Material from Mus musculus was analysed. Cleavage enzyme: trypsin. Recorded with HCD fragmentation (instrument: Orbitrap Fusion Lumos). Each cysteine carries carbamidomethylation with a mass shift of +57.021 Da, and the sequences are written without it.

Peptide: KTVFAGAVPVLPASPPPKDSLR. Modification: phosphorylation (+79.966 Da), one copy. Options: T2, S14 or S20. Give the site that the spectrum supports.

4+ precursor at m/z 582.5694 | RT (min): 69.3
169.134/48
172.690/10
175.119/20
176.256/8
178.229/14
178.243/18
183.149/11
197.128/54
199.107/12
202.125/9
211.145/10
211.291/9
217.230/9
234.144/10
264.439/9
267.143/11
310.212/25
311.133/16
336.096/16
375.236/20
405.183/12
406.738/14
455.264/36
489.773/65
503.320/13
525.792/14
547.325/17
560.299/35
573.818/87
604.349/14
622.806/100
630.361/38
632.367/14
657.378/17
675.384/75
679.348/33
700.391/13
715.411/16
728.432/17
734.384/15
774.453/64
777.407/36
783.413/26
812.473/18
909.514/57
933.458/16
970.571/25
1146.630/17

S14 is the modified position, so the peptide reads KTVFAGAVPVLPAS[Phospho]PPPKDSLR. Judged by y3 at 375.236, y8(2+) at 455.264 and y8 at 909.514, the fit is to S14 and not to S20. S14 accounts for y11(2+) at 622.806, b7 at 675.384 and b8 at 774.453, which T2 cannot do.

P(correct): 0.99
Fragment assignments: y11(2+) (622.806); y11-H3PO4(2+) (573.818); b7 (675.384); y9-H3PO4(2+) (489.773); b8 (774.453); y8 (909.514); internal VP (197.128); internal VP-CO (169.134); y12-H3PO4(2+) (630.361); y14(2+) (777.407); y8(2+) (455.264); y12(2+) (679.348); b10 (970.571); internal PVL (310.212); y3 (375.236); y1 (175.119); y7 (812.473); b7-H2O (657.378); b5 (547.325); y11-H3PO4 (1146.630); y14-H3PO4(2+) (728.432); internal PAS[Phospho] (336.096); y6 (715.411); y7(2+) (406.738); b6 (604.349); internal LP-CO (183.149); internal LP (211.145)